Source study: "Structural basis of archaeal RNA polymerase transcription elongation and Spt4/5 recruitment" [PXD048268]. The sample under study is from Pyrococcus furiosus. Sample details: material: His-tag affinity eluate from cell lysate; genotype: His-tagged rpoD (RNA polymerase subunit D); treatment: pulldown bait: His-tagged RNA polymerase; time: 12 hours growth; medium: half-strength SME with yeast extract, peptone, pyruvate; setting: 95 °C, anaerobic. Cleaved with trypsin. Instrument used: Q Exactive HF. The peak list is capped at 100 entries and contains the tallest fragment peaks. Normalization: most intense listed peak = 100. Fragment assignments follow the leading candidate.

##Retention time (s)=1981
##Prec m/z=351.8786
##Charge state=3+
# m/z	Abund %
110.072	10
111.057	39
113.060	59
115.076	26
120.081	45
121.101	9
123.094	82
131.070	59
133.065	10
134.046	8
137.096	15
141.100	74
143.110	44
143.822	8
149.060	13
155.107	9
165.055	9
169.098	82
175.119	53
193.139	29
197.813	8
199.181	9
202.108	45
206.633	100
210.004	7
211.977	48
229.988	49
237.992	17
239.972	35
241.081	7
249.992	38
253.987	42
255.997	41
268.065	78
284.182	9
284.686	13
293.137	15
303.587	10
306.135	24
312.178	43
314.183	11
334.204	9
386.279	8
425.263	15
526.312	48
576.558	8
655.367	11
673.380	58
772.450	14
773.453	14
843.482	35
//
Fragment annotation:
175.12	y1 +R
312.18	y2 +H
425.26	y3 +I
526.31	y4 +T
673.38	y5 +F
772.45	y6 +V
843.48	y7 +A
314.18	y8^3 +P
655.37	y5-18
110.07	imm(H)
120.08	imm(F)
Suggested sequence: IPAVFTIHR
Chance of being right: 0.99
Modifications: none; Calculated mass: 1052.6131 Da; Error: +0.8 ppm; Intensity explained: 22%; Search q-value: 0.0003; Source protein: Glycogen synthase (PFDSM3638_10305, A0A5C0XUR4); Position in protein: 144-152; Organism: Pyrococcus furiosus; Measured neutral mass: 1052.614 Da; Order not shown by the fragments: none